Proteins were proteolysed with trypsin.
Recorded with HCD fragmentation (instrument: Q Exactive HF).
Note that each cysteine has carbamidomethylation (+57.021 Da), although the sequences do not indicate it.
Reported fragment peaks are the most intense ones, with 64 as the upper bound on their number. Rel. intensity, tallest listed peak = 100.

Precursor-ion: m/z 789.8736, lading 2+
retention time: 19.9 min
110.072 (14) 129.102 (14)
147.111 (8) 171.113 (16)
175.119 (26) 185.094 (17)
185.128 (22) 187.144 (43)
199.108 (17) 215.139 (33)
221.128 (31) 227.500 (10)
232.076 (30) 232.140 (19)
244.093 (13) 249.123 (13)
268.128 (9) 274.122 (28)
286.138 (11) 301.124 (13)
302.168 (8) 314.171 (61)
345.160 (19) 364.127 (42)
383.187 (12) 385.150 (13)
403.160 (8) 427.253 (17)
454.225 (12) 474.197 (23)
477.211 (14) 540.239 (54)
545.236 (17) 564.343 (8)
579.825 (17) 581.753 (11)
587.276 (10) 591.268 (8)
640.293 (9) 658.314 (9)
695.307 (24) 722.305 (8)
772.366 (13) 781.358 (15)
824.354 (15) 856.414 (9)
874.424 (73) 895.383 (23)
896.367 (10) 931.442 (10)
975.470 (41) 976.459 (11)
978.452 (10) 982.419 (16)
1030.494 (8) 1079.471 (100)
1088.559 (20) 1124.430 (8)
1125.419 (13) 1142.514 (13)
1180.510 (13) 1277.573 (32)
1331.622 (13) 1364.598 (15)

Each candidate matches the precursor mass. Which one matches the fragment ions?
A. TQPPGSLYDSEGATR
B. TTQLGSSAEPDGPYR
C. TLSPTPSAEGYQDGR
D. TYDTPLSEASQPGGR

The peptide is TLSPTPSAEGYQDGR (C).

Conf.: 99%
Annotation: y10 at 1079.471 | y10++ at 540.239 | a2 at 187.144 | b2 at 215.139 | y12 at 1277.573 | y1 at 175.119 | y6 at 695.307 | y8 at 895.383 | y2 at 232.140 | y9 at 982.419 | y7 at 824.354 | y13 at 1364.598 | p-NH3++ at 781.358 | y11 at 1180.510 | PTPSA internal at 454.225 | y11-H2O++ at 581.753 | SPT internal at 286.138 | SPT-H2O internal at 268.128 | b3 at 302.168